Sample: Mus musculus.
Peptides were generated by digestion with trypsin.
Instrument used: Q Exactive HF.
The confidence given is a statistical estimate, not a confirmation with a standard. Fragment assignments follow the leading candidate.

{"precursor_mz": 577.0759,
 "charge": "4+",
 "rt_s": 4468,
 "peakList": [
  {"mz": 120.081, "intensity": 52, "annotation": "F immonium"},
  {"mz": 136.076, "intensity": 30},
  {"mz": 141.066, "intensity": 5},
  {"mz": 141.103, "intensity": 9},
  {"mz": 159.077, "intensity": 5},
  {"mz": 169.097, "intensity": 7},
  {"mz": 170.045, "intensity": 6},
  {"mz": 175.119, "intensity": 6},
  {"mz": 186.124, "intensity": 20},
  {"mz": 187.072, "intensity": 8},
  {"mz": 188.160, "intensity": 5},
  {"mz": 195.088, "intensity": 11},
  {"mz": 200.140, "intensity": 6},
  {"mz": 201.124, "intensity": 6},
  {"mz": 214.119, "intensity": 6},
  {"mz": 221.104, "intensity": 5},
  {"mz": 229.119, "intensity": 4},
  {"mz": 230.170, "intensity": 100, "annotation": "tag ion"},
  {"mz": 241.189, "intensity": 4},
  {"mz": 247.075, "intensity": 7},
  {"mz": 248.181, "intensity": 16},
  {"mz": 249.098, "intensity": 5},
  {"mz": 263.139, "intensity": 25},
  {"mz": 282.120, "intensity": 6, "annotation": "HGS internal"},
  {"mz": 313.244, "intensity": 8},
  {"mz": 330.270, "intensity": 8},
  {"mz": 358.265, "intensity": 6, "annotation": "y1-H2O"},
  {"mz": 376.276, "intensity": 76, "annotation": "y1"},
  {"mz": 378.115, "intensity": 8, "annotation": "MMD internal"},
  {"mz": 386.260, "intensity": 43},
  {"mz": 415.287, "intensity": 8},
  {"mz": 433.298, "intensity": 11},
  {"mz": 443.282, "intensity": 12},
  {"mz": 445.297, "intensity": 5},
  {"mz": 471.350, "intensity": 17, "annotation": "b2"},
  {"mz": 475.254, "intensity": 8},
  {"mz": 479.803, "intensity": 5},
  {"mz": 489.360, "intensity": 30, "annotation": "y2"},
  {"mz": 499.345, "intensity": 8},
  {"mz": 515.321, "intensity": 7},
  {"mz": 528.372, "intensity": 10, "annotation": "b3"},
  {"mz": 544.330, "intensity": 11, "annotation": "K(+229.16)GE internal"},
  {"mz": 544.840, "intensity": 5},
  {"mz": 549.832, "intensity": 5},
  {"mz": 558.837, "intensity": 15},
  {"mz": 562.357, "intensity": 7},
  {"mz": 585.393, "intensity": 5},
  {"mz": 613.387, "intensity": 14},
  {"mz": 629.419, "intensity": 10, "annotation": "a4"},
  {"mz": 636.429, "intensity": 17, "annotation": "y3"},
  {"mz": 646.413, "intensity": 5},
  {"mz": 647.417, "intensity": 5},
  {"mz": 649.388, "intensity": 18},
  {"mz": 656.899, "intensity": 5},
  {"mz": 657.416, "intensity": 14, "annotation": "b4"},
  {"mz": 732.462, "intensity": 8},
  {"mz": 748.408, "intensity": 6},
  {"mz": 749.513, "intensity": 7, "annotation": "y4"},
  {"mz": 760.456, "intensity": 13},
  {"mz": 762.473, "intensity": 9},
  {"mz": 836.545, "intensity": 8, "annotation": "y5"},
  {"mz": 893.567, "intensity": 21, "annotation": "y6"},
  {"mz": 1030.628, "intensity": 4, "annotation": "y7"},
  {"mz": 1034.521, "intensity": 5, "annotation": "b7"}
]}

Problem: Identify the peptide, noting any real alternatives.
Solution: LK(+229.16)GEMMDLQHGSLFLK(+229.16) (high)

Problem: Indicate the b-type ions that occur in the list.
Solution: b2, b3, b4 and b7.

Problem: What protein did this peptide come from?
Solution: L-lactate dehydrogenase A chain (Ldha, P06151), residues 58 to 73.

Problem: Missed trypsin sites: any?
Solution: Cleavage did not occur after K2; the total is 1.